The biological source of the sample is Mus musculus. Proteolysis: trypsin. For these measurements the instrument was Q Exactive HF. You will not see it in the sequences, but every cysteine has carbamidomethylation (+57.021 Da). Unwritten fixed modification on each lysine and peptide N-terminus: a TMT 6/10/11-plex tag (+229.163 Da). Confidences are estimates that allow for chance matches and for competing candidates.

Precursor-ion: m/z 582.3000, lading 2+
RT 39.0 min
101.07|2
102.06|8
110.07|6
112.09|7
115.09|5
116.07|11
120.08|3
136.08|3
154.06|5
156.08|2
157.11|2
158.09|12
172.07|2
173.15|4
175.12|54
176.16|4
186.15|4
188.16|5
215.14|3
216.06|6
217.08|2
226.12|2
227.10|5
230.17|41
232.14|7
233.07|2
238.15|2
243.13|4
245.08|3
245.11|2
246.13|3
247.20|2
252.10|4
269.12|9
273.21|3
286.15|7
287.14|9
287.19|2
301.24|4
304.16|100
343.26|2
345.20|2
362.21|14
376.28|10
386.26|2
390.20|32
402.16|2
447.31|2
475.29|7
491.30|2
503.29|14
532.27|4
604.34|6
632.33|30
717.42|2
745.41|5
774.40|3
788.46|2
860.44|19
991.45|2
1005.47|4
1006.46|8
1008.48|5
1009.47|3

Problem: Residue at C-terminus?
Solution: Arginine, R.

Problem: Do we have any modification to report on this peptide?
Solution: No, none.

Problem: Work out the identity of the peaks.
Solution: 175.12 = y1; 304.16 = y2; 532.27 = y4; 774.40 = y6; 390.20 = b1; 503.29 = b2; 632.33 = b3; 745.41 = b4; 860.44 = b5; 157.11 = y1-H2O; 158.09 = y1-NH3; 286.15 = y2-H2O; 287.14 = y2-NH3; 402.16 = y3-NH3; 362.21 = a1; 475.29 = a2; 604.34 = a3; 717.42 = a4; 215.14 = internal IE-CO; 217.08 = internal DE-CO; 243.13 = internal IE; 245.08 = internal DE; 102.06 = immonium E; 112.09 = immonium R-NH3; 230.17 = intact tag

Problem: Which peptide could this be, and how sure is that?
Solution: CIELDER [99%]

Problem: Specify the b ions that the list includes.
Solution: b1, b2, b3, b4 and b5.

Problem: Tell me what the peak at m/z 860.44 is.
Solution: The ion observed at m/z 860.44 is b5. It represents the first 5 residues (CIELD), charge 1+.

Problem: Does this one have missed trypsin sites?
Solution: No site was missed.

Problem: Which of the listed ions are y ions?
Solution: y1, y2, y4 and y6.